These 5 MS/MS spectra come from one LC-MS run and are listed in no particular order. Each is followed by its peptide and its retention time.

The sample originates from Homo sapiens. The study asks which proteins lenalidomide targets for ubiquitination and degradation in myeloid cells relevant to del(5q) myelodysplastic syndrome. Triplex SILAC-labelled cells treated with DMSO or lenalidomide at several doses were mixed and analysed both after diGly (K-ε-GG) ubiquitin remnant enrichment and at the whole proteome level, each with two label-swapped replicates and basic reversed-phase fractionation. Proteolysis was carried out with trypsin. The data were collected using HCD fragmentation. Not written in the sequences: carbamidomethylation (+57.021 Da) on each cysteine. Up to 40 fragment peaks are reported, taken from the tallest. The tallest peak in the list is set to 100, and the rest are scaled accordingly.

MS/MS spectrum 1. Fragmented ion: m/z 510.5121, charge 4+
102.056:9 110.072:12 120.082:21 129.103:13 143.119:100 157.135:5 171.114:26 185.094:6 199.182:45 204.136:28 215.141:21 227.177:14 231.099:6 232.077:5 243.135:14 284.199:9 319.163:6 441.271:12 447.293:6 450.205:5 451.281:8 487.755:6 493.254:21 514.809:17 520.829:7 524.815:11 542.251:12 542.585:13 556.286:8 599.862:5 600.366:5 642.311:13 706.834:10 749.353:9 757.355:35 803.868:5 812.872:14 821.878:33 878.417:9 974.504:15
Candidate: GIIIETEGDHPKGIEMDGK
Estimated confidence: secure
Close rivals: none found
Ions assigned: 204.136 = y2; 319.163 = y3; 450.205 = y4; 749.353 = y7; 974.504 = y9; 487.755 = y9^2; 556.286 = y10^2; 642.311 = y12^2; 706.834 = y13^2; 757.355 = y14^2; 821.878 = y15^2; 878.417 = y16^2; 171.114 = b2; 284.199 = b3; 129.103 = y1-H2O; 812.872 = y15-H2O^2; 143.119 = a2; 199.182 = int. II-CO; 215.141 = int. IE-CO; 227.177 = int. II; 231.099 = int. ET; 243.135 = int. IE; 102.056 = Imm-E; 110.072 = Imm-H
Retention time: 46.9 min

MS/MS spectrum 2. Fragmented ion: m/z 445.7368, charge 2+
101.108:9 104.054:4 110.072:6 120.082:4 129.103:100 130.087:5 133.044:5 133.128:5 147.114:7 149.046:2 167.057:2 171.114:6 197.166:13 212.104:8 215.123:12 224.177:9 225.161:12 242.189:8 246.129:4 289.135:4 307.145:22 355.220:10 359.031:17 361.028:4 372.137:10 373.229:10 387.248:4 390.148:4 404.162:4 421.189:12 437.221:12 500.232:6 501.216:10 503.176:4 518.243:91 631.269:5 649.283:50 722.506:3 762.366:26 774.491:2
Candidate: KLMPNCK
Estimated confidence: secure
Close rivals: none found
Ions assigned: 147.114 = y1; 307.145 = y2; 421.189 = y3; 518.243 = y4; 649.283 = y5; 762.366 = y6; 242.189 = b2; 373.229 = b3; 129.103 = y1-H2O; 130.087 = y1-NH3; 289.135 = y2-H2O; 404.162 = y3-NH3; 500.232 = y4-H2O; 501.216 = y4-NH3; 224.177 = b2-H2O; 225.161 = b2-NH3; 355.220 = b3-H2O; 101.108 = a1; 437.221 = p-NH3^2; 212.104 = int. PN; 372.137 = int. PNC; 503.176 = int. MPNC; 104.054 = Imm-M; 133.044 = Imm-C(cam)
Retention time: 14.7 min

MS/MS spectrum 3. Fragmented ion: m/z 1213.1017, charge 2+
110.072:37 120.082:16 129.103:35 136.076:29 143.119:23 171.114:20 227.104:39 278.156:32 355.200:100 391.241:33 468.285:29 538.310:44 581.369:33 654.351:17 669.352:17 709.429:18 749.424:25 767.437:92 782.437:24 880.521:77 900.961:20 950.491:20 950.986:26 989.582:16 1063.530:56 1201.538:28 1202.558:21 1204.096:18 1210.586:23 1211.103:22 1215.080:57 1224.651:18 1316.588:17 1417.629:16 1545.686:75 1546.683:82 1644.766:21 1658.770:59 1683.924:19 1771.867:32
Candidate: GLEPEKIIGATDSCGDLMFLMK
Estimated confidence: secure
Close rivals: none found
Ions assigned: 278.156 = y2; 391.241 = y3; 538.310 = y4; 669.352 = y5; 782.437 = y6; 1316.588 = y11; 1417.629 = y12; 1545.686 = y14; 1658.770 = y15; 1771.867 = y16; 1063.530 = y19^2; 171.114 = b2; 654.351 = b6; 767.437 = b7; 880.521 = b8; 1224.651 = b12; 129.103 = y1-H2O; 749.424 = b7-H2O; 143.119 = a2; 1204.096 = p-H2O^2; 227.104 = int. EP; 355.200 = int. PEK; 468.285 = int. PEKI; 581.369 = int. PEKII; 120.082 = Imm-F; 1546.683 = y14 M+1
Retention time: 86.8 min

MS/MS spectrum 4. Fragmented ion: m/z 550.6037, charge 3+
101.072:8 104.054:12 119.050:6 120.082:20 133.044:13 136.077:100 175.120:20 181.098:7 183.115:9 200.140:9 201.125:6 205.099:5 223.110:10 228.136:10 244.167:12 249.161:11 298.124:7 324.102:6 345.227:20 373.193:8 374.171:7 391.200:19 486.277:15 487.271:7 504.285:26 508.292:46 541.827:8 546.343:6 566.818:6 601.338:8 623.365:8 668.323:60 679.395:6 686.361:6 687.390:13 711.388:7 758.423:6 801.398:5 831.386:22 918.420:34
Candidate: QVYLPMSYCYAVR
Estimated confidence: secure
Close rivals: none found
Ions assigned: 175.120 = y1; 345.227 = y3; 508.292 = y4; 668.323 = y5; 831.386 = y6; 918.420 = y7; 228.136 = b2; 391.200 = b3; 504.285 = b4; 601.338 = b5; 373.193 = b3-H2O; 374.171 = b3-NH3; 486.277 = b4-H2O; 801.398 = b7-H2O; 101.072 = a1; 200.140 = a2; 324.102 = int. YC; 104.054 = Imm-M; 133.044 = Imm-C(cam); 136.077 = Imm-Y
Retention time: 68.0 min

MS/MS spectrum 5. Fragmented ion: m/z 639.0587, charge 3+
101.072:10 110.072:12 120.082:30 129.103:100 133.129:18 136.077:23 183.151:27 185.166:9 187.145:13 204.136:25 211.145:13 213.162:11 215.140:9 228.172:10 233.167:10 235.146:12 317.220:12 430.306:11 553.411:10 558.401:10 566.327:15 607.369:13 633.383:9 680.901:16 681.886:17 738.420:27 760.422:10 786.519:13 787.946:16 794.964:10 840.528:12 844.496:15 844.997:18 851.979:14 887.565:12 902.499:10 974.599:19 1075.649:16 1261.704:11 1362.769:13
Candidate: KVVLLTGETSTDLKLLGK
Estimated confidence: secure
Close rivals: none found
Ions assigned: 204.136 = y2; 317.220 = y3; 430.306 = y4; 558.401 = y5; 786.519 = y7; 887.565 = y8; 974.599 = y9; 1075.649 = y10; 1261.704 = y12; 1362.769 = y13; 681.886 = y13^2; 738.420 = y14^2; 794.964 = y15^2; 844.496 = y16^2; 228.172 = b2; 553.411 = b5; 840.528 = b8; 129.103 = y1-H2O; 211.145 = b2-NH3; 633.383 = p-NH3^3; 185.166 = int. VL-CO; 187.145 = int. LT-CO; 213.162 = int. VL; 215.140 = int. LT; 844.997 = y16^2 M+1
Retention time: 61.4 min